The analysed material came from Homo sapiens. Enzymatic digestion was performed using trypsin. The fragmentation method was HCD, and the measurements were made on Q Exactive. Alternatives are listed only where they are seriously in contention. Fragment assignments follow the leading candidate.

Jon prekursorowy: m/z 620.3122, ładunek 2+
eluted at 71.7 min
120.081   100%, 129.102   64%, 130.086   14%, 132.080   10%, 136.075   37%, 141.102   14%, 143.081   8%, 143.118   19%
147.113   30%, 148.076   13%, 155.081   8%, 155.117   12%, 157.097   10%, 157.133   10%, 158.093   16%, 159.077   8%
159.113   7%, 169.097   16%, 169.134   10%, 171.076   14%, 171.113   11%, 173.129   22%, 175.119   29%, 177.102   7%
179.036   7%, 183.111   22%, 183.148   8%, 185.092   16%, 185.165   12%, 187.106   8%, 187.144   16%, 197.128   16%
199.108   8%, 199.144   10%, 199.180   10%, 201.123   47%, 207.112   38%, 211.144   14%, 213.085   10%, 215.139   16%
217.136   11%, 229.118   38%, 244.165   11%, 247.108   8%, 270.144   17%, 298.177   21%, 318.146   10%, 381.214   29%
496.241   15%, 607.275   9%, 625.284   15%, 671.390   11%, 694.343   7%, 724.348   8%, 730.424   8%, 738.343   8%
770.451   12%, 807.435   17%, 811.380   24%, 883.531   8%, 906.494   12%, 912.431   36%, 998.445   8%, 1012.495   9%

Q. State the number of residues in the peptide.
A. 11 residues in total.

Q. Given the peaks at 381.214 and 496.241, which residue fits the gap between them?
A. The two peaks differ by 115.027; this matches aspartate (D), residue mass 115.027.

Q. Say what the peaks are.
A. 136.08 = imm. Y; 201.12 = a2; 229.12 = b2; 381.21 = y3; 496.24 = y4; 607.28 = y5-H2O; 625.28 = y5; 724.35 = y6; 811.38 = y7; 912.43 = y8

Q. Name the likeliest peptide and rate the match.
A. LDVTSVEDYKA
Conf.: 99%

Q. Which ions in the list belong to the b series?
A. b2.

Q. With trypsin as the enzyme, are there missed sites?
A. 1 altogether: after K10.

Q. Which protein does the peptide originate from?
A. T-complex protein 1 subunit epsilon (CCT5, P48643), residues 266 to 276.

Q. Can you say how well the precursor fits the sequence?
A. From the calculated m/z, 620.3088, an error of +5.5 ppm follows.